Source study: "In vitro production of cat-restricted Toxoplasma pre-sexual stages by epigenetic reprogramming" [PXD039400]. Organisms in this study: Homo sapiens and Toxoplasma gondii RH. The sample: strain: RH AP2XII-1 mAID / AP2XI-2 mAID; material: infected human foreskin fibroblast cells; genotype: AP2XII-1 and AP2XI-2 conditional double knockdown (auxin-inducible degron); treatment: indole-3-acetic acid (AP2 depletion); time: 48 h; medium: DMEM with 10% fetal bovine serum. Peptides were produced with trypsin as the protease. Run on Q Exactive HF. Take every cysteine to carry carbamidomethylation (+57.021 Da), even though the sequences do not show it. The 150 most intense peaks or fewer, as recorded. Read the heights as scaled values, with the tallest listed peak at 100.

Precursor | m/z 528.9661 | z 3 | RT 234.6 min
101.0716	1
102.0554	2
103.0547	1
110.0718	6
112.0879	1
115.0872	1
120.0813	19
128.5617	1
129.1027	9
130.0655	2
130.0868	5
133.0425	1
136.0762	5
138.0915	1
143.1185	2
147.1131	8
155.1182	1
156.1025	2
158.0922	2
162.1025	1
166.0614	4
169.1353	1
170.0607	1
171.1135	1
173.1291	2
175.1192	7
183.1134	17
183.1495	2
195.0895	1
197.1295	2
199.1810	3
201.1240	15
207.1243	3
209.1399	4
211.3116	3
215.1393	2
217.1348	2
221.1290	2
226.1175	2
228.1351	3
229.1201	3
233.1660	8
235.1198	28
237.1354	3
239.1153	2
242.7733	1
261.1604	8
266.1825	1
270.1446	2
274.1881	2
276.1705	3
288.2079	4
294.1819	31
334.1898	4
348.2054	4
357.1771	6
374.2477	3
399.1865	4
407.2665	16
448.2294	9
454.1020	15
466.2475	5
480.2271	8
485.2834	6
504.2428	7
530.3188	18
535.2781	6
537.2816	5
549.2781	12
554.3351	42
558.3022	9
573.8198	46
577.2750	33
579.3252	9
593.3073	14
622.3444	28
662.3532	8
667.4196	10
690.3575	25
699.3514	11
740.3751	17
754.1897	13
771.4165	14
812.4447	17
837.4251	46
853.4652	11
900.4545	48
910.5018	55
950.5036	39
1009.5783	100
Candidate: EVLPHVNELFLFK
P(correct): 99%
Runners-up: nothing close
Chemical formula: C77H117N17O19 | Monoisotopic mass: 1583.8712 Da | Matched intensity: 64% | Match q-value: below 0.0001 | Source protein: Uncharacterized protein (BN1205_011110, B9QIB9) | Protein positions: 332-344 | Species: Toxoplasma gondii | Precursor neutral mass: 1583.876 Da
Explained peaks: 102.0554: a1+ | 110.0718: imm(H) | 120.0813: imm(F) | 129.1027: y1-H2O+ | 130.0868: y1-NH3+ | 147.1131: y1+ | 201.1240: a2+ | 207.1243: int. PH-CO | 209.1399: int. HV-CO | 229.1201: b2+ | 233.1660: int. LF-CO | 235.1198: int. PH | 237.1354: int. HV | 261.1604: int. LF | 276.1705: y2-H2O+ | 294.1819: y2+ | 334.1898: int. PHV | 348.2054: int. LPH | 357.1771: int. NEL | 374.2477: int. LFL | 407.2665: y3+ | 448.2294: int. PHVN | 504.2428: int. NELF | 554.3351: y4+ | 558.3022: b5-H2O+ | 573.8198: y9++ | 577.2750: int. PHVNE | 622.3444: y10++ | 667.4196: y5+ | 690.3575: int. PHVNEL | 771.4165: b7-H2O+ | 900.4545: b8-H2O+ | 910.5018: y7+ | 1009.5783: y8+